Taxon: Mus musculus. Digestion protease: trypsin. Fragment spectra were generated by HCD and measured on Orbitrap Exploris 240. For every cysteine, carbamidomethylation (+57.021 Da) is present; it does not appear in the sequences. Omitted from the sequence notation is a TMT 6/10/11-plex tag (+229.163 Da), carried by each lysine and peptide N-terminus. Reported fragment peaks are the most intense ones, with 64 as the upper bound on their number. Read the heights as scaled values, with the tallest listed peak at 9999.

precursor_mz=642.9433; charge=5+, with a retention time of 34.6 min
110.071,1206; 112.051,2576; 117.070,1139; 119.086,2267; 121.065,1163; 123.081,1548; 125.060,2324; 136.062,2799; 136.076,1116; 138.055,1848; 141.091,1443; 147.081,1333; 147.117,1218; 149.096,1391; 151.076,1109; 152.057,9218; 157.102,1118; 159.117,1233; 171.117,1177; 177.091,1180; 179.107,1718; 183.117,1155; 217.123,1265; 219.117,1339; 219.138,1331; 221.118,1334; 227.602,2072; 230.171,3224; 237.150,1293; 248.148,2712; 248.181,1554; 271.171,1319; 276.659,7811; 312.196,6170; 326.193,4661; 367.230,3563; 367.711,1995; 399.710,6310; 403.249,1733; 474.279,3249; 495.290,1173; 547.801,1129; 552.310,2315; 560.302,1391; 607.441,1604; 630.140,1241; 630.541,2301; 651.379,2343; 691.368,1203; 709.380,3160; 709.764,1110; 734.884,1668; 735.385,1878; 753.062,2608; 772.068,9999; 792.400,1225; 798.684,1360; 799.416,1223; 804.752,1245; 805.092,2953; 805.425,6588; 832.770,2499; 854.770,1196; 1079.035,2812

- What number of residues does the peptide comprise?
  Peptide length = 23 residues.

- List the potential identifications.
  HQGVM(+15.99)VGMGQKDSYVGDEAQSKR
P(correct): 90%
Alternatives: HQGVMVGM(+15.99)GQKDSYVGDEAQSKR, 5%
These differ only in where the modification sits.

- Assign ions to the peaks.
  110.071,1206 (imm(H)); 112.051,2576 (?); 117.070,1139 (?); 119.086,2267 (?); 121.065,1163 (?); 123.081,1548 (?); 125.060,2324 (?); 136.062,2799 (?); 136.076,1116 (imm(Y)); 138.055,1848 (?); 141.091,1443 (?); 147.081,1333 (?); 147.117,1218 (?); 149.096,1391 (?); 151.076,1109 (?); 152.057,9218 (?); 157.102,1118 (?); 159.117,1233 (?); 171.117,1177 (?); 177.091,1180 (?); 179.107,1718 (?); 183.117,1155 (?); 217.123,1265 (?); 219.117,1339 (?); 219.138,1331 (?); 221.118,1334 (?); 227.602,2072 (?); 230.171,3224 (intact tag); 237.150,1293 (?); 248.148,2712 (b2(2+)); 248.181,1554 (?); 271.171,1319 (?); 276.659,7811 (b3(2+)); 312.196,6170 (?); 326.193,4661 (b4(2+)); 367.230,3563 (b1); 367.711,1995 (?); 399.710,6310 (b5(2+)); 403.249,1733 (?); 474.279,3249 (y6(2+)); 495.290,1173 (b2); 547.801,1129 (?); 552.310,2315 (b3); 560.302,1391 (y8(2+)); 607.441,1604 (?); 630.140,1241 (p-CH4SO(5+)); 630.541,2301 (?); 651.379,2343 (b4); 691.368,1203 (y10(2+)); 709.380,3160 (y15(3+)); 709.764,1110 (?); 734.884,1668 (y11(2+)); 735.385,1878 (y11(2+) iso1); 753.062,2608 (y16(3+)); 772.068,9999 (y17(3+)); 792.400,1225 (y12(2+)); 798.684,1360 (?); 799.416,1223 (?); 804.752,1245 (?); 805.092,2953 (y18(3+)); 805.425,6588 (y18(3+) iso1); 832.770,2499 (?); 854.770,1196 (?); 1079.035,2812 (?)

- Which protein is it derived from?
  Actin, cytoplasmic 2 (Actg1, P63260), residues 40 to 62; number of other genes with the same peptide: 6.

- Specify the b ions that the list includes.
  b1, b2, b3, b4 and b5.

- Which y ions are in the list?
  y6, y8, y10, y11, y12, y15, y16, y17 and y18.

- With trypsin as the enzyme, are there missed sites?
  2 missed: after K11 and K22.